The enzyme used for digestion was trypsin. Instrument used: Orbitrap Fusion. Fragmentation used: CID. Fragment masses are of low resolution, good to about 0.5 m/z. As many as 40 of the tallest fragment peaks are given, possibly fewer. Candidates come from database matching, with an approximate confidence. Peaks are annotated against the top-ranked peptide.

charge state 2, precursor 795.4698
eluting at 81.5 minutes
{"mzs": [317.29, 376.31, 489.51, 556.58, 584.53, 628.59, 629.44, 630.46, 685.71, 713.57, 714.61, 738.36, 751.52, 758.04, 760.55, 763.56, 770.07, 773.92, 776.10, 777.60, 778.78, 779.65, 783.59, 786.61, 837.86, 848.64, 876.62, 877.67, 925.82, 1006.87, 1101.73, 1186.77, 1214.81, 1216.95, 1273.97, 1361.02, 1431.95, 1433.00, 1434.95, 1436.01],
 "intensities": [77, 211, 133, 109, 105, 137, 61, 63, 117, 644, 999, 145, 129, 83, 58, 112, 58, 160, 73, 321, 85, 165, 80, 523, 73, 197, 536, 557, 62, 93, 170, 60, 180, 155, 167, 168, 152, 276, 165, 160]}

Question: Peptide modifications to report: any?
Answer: Yes, it is modified: a TMT 6/10/11-plex tag on the N-terminus and a TMT 6/10/11-plex tag on K10.

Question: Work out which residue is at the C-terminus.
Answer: Lysine, symbol K.

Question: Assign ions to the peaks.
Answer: y1 = 376.31 | y2 = 489.51 | y4 = 714.61 | y5 = 877.67 | y6 = 1006.87 | y8 = 1216.95 | y9 = 1273.97 | b1 = 317.29 | b4 = 584.53 | b5 = 713.57 | b6 = 876.62 | b8 = 1101.73 | b9 = 1214.81 | y9-H2O^2+ = 628.59 | a4 = 556.58 | a6 = 848.64 | a9 = 1186.77 | precursor-H2O^2+ = 786.61

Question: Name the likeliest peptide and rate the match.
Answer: (+229.16)-SGPLEYPQLK(+229.16) 99%

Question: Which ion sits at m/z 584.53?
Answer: That's b4 at m/z 584.53, in other words the first 4 residues (SGPL), charge 1+.

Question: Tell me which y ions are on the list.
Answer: y1, y2, y4, y5, y6, y8 and y9.